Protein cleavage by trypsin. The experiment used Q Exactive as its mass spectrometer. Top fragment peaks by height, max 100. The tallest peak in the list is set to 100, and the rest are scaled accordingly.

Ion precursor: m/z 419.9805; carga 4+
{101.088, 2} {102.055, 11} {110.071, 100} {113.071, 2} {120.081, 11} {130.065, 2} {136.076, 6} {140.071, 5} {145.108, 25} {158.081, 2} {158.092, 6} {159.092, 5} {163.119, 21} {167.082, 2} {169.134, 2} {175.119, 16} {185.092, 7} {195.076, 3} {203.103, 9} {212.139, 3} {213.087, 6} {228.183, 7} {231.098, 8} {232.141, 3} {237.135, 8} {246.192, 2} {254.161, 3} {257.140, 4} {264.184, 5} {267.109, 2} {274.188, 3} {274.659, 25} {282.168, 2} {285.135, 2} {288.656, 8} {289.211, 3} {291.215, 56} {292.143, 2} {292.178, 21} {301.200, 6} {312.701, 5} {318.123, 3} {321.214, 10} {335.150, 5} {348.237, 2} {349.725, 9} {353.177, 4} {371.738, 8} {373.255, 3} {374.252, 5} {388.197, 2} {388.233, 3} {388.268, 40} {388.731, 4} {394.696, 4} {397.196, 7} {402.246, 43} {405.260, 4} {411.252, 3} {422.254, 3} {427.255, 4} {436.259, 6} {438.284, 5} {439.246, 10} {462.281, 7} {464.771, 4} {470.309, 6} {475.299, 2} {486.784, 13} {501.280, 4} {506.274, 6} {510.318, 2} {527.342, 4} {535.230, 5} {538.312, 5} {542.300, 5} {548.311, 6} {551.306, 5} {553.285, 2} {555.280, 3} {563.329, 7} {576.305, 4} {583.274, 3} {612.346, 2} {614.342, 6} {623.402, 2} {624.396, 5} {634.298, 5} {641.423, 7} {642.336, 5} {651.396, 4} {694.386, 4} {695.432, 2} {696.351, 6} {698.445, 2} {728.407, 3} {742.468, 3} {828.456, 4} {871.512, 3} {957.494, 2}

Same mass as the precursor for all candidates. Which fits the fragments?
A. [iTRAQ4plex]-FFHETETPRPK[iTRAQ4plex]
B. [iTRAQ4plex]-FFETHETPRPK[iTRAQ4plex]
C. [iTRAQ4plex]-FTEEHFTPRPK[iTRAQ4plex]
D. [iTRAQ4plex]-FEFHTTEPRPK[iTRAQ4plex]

A, that is, [iTRAQ4plex]-FFHETETPRPK[iTRAQ4plex]. Matches (b and y ions) = 15 for A, 10 for B, 8 for C and 9 for D.

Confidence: very strong, 99%
Fragment matches:
imm(E)	102.055
imm(H)	110.071
imm(F)	120.081
intact tag	145.108
internal-ET-28	203.103
internal-ET-18	213.087
internal-ET	231.098
internal-PR	254.161
internal-FH-28	257.140
a1	264.184
internal-HE	267.109
y1-17	274.188
internal-FH	285.135
b3(2+)	288.656
y1	291.215
b1	292.178
y4-17(2+)	312.701
y4(2+)	321.214
b4(2+)	353.177
y5(2+)	371.738
y2	388.268
b5-18(2+)	394.696
a2	411.252
y6-18(2+)	427.255
y6(2+)	436.259
b2	439.246
y7(2+)	486.784
y3-17	527.342
y8-18(2+)	542.300
a3	548.311
y8(2+)	551.306
b3	576.305
y4-17	624.396
y4	641.423
y5	742.468
y6	871.512